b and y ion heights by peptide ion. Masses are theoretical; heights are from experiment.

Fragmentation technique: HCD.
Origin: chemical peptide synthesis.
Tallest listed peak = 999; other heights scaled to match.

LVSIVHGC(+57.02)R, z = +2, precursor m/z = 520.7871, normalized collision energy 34
175.12(140) [y1+]
213.16(245) [b2+]
265.12(211) [y4++]
300.19(171) [b3+]
314.65(121) [y5++]
335.15(21) [y2+]
371.19(74) [y6++]
392.17(242) [y3+]
413.28(30) [b4+]
414.71(276) [y7++]
464.25(101) [y8++]
529.23(533) [y4+]
628.30(490) [y5+]
649.40(12) [b6+]
741.38(144) [y6+]
828.41(999) [y7+]
927.48(73) [y8+]

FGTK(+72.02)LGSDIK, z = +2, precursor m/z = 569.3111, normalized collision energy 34
147.11(480) [y1+]
205.10(306) [b2+]
260.14(77) [y5++]
260.20(845) [y2+]
306.14(78) [b3+]
310.18(78) [b5++]
375.22(72) [y3+]
416.74(71) [y7++]
462.26(89) [y4+]
467.27(58) [y8++]
506.26(90) [b4+]
519.28(878) [y5+]
619.34(34) [b5+]
632.36(999) [y6+]
676.37(15) [b6+]
832.48(466) [y7+]
878.43(42) [b8+]
933.53(274) [y8+]
990.55(484) [y9+]

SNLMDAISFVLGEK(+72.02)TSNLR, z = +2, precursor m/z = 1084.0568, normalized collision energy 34
175.12(123) [y1+]
202.08(364) [b2+]
288.20(53) [y2+]
315.17(294) [b3+]
402.25(35) [y3+]
446.21(30) [b4+]
489.28(70) [y4+]
561.23(37) [b5+]
590.33(101) [y5+]
632.27(124) [b6+]
745.35(42) [b7+]
790.44(198) [y6+]
832.39(22) [b8+]
919.48(122) [y7+]
976.51(691) [y8+]
1089.59(570) [y9+]
1188.66(358) [y10+]
1335.73(334) [y11+]
1422.76(999) [y12+]
1535.84(236) [y13+]
1606.88(119) [y14+]
1721.91(140) [y15+]
1852.95(35) [y16+]

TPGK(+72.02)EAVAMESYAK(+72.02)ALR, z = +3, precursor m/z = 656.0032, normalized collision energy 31
175.12(591) [y1+]
199.11(84) [b2+]
280.18(146) [y4++]
288.20(261) [y2+]
315.70(162) [y5++]
328.67(19) [b6++]
359.24(750) [y3+]
378.20(19) [b7++]
397.23(157) [y6++]
413.72(72) [b8++]
440.75(13) [y7++]
456.25(163) [b4+]
559.36(755) [y4+]
587.28(35) [b11++]
606.31(100) [y10++]
630.39(999) [y5+]
655.84(654) [y11++]
691.36(12) [y12++]
704.33(28) [b13++]
755.39(490) [b7+]
755.88(14) [y13++]
793.46(629) [y6+]
804.38(11) [b14++]
826.43(704) [b8+]
839.90(21) [b15++]
880.49(738) [y7+]
957.47(143) [b9+]
1009.53(303) [y8+]
1086.51(118) [b10+]
1140.57(38) [y9+]
1173.55(16) [b11+]
1211.61(30) [y10+]
1310.68(6) [y11+]
1607.76(18) [b14+]

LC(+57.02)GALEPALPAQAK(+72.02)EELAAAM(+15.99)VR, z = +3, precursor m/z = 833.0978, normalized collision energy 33
175.12(560) [y1+]
274.19(141) [y2+]
331.14(182) [b3+]
421.22(250) [y3+]
492.26(487) [y4+]
563.30(868) [y5+]
634.33(999) [y6+]
747.42(571) [y7+]
786.91(455) [y14++]
843.45(79) [y15++]
875.94(79) [b16++]
876.46(584) [y8+]
927.49(151) [y17++]
968.00(282) [b18++]
1005.50(773) [y9+]
1039.04(97) [b20++]
1205.62(333) [y10+]
1276.66(275) [y11+]
1404.72(97) [y12+]
1572.81(285) [y14+]

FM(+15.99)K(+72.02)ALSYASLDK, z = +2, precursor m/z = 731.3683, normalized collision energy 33
147.11(761) [y1+]
262.14(504) [y2+]
295.11(432) [b2+]
375.22(192) [y3+]
462.26(418) [y4+]
495.23(432) [b3+]
533.29(398) [y5+]
566.26(151) [b4+]
657.83(142) [y11++]
696.36(393) [y6+]
783.39(729) [y7+]
896.47(786) [y8+]
967.51(999) [y9+]
1167.63(979) [y10+]

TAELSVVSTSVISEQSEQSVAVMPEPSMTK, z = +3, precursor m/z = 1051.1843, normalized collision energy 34
147.11(211) [y1+]
173.09(237) [b2+]
248.16(86) [y2+]
302.13(262) [b3+]
379.20(124) [y3+]
395.19(82) [y7++]
415.22(86) [b4+]
466.23(71) [y4+]
502.25(78) [b5+]
563.29(999) [y5+]
601.32(133) [b6+]
700.39(122) [b7+]
789.38(862) [y7+]
920.42(737) [y8+]
1019.49(272) [y9+]
1090.53(501) [y10+]
1189.60(128) [y11+]

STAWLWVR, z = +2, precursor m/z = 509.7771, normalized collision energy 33
175.12(320) [y1+]
189.09(204) [b2+]
260.12(48) [b3+]
274.19(128) [y2+]
287.18(11) [y4++]
380.22(10) [y5++]
446.20(58) [b4+]
460.27(656) [y3+]
559.29(13) [b5+]
573.35(999) [y4+]
759.43(886) [y5+]
830.47(983) [y6+]
931.51(13) [y7+]